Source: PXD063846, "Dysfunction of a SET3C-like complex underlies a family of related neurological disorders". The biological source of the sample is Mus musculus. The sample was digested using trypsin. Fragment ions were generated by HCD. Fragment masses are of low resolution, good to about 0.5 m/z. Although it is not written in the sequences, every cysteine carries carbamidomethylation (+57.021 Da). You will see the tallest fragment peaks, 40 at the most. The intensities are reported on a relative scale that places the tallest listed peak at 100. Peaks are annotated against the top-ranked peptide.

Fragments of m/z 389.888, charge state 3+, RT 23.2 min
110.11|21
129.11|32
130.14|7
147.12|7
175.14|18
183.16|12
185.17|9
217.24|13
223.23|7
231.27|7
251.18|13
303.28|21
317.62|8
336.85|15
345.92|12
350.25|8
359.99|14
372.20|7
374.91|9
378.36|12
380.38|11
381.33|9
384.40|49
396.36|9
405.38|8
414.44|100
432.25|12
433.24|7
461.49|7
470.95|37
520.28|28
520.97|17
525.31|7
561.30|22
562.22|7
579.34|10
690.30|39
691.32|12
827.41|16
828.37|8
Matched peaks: 175.14 -> y1+; 303.28 -> y2+; 432.25 -> y3+; 561.30 -> y4+; 690.30 -> y5+; 345.92 -> y5++; 827.41 -> y6+; 414.44 -> y6++; 470.95 -> y7++; 520.28 -> y8++; 336.85 -> y5-H2O++; 405.38 -> y6-H2O++; 110.11 -> imm. H; 562.22 -> y4+ M+1; 691.32 -> y5+ M+1; 828.37 -> y6+ M+1
Suggested sequence: KVLHEEEKR
Confidence in the match: 99%
Modified residues: none | Share of listed intensity explained: 56% | Backbone bonds with an ion: 8 of 8 | Species: Mus musculus | Precursor neutral mass: 1166.642 Da | Order not shown by the fragments: none